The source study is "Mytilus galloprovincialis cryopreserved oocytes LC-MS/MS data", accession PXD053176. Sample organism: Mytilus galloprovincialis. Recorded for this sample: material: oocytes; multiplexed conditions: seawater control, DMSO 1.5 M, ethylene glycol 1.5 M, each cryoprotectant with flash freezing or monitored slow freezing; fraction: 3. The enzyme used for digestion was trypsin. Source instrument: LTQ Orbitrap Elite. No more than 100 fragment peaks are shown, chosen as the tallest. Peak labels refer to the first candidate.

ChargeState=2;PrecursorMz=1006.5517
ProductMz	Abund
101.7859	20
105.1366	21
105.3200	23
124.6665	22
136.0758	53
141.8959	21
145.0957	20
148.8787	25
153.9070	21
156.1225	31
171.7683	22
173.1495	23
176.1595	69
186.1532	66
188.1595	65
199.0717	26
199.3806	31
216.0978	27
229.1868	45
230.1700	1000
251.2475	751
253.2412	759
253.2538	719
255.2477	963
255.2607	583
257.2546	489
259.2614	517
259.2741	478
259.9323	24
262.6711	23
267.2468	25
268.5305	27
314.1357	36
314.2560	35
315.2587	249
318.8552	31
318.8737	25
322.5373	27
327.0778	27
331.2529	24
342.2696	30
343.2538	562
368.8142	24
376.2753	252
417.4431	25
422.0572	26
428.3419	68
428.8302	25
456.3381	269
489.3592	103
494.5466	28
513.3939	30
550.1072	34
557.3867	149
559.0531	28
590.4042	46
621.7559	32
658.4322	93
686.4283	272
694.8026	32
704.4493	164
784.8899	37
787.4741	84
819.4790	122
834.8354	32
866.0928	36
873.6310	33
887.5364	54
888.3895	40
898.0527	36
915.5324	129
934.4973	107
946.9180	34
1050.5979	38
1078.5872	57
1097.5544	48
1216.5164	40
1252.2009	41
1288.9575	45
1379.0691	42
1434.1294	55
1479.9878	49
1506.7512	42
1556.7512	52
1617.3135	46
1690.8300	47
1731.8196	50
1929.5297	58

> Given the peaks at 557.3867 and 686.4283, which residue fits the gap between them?
Gap 129.0416: glutamate (E), residue mass 129.0426.

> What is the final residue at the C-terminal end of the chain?
Lysine, written K.

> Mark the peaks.
y1 +K[TMT6plex] at 376.28, y2 +L at 489.36, y3 +T at 590.40, y4 +N at 704.45, y5 +D at 819.48, y6 +N[Deamidated] at 934.50, y11 at 1556.75, b1 +[TMT6plex]-L at 343.25, b2 +I at 456.34, b3 +T at 557.39, b4 +E at 686.43, b5 +T at 787.47, b6 +Q at 915.53, b7 +Y at 1078.59, a1 at 315.26, a2 at 428.34, a4 at 658.43, a6 at 887.54, a7 at 1050.60, imm. Y at 136.08, intact tag at 230.17

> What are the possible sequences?
1. [TMT6plex]-LITETQYN[Deamidated]DNTLK[TMT6plex] (confidence 99%)

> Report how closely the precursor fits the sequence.
Compared with the calculated m/z (1006.5512), the error amounts to +0.5 ppm.

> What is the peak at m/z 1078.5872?
The peak at m/z 1078.5872 is b7: the first 7 residues (LITETQY), charge 1+.

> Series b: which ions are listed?
b1, b2, b3, b4, b5, b6 and b7.

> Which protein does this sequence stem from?
Uncharacterized protein (MGAL_10B007857, A0A8B6DKJ4), residues 301 to 313.